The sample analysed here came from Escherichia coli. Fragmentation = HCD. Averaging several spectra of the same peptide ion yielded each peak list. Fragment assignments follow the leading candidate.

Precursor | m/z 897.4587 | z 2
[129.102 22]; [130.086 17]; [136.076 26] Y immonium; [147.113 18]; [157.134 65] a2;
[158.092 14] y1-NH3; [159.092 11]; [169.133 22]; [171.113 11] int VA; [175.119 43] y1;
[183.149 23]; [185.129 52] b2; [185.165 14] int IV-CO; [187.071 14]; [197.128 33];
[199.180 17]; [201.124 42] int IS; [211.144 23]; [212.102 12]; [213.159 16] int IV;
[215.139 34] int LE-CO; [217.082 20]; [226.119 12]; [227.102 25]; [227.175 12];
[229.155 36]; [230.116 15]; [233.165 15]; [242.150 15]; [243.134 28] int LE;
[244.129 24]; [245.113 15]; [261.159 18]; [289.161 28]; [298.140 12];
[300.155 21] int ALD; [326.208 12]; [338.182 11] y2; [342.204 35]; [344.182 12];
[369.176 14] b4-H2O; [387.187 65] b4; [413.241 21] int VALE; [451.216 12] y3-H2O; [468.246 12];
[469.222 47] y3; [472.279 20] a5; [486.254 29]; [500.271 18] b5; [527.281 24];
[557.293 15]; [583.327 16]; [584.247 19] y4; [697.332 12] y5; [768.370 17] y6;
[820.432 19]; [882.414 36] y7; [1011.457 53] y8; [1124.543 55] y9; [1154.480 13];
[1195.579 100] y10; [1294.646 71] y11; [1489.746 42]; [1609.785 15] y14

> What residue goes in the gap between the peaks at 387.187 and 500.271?
A gap of 113.084 fits leucine or isoleucine (L/I), residue mass 113.084.

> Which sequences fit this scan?
AISDIVALENALDMYR
Est. probability: 0.99